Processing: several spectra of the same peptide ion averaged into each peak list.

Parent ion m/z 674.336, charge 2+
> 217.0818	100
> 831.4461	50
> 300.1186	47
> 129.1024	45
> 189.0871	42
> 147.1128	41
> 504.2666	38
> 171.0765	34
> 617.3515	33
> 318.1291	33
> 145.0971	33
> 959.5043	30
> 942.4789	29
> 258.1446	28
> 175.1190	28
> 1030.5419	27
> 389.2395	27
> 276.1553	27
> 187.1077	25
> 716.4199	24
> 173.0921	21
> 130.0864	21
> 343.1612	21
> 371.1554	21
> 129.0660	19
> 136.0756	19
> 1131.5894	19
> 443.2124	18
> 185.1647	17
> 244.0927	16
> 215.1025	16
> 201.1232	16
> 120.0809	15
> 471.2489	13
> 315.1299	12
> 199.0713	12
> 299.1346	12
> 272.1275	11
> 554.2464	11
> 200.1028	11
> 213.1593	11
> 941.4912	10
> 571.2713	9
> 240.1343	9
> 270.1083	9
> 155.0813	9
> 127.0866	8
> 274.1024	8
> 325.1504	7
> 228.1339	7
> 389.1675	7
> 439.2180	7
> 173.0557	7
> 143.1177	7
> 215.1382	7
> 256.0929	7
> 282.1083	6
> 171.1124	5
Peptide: TDTAQDVLDIEK, probability 99%
Modified residues: none
From protein: Citrate lyase subunit beta (citE, P0A9I1)
Protein's organism: Escherichia coli
Order taken from the database: T1-D2
Peak assignments:
> 217.0818	100 = b2
> 831.4461	50 = y7
> 300.1186	47 = b3-H2O
> 129.1024	45 = y1-H2O
> 189.0871	42 = a2
> 147.1128	41 = y1
> 504.2666	38 = y4
> 171.0765	34 = unassigned
> 617.3515	33 = y5
> 318.1291	33 = b3
> 145.0971	33 = internal TA-CO
> 959.5043	30 = y8
> 942.4789	29 = y8-NH3
> 258.1446	28 = y2-H2O
> 175.1190	28 = unassigned
> 1030.5419	27 = y9
> 389.2395	27 = y3
> 276.1553	27 = y2
> 187.1077	25 = internal DV-CO
> 716.4199	24 = y6
> 173.0921	21 = internal TA
> 130.0864	21 = y1-NH3
> 343.1612	21 = internal QDV
> 371.1554	21 = b4-H2O
> 129.0660	19 = unassigned
> 136.0756	19 = unassigned
> 1131.5894	19 = y10
> 443.2124	18 = internal DVLD
> 185.1647	17 = internal VL-CO
> 244.0927	16 = internal QD
> 215.1025	16 = internal DV
> 201.1232	16 = unassigned
> 120.0809	15 = unassigned
> 471.2489	13 = y8-H2O++
> 315.1299	12 = internal AQD
> 199.0713	12 = b2-H2O
> 299.1346	12 = unassigned
> 272.1275	11 = unassigned
> 554.2464	11 = unassigned
> 200.1028	11 = internal AQ
> 213.1593	11 = internal VL
> 941.4912	10 = y8-H2O
> 571.2713	9 = unassigned
> 240.1343	9 = unassigned
> 270.1083	9 = unassigned
> 155.0813	9 = internal TA-H2O
> 127.0866	8 = unassigned
> 274.1024	8 = unassigned
> 325.1504	7 = unassigned
> 228.1339	7 = unassigned
> 389.1675	7 = b4
> 439.2180	7 = unassigned
> 173.0557	7 = unassigned
> 143.1177	7 = unassigned
> 215.1382	7 = unassigned
> 256.0929	7 = unassigned
> 282.1083	6 = unassigned
> 171.1124	5 = unassigned

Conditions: organism=Escherichia coli. Fragmentation used: HCD.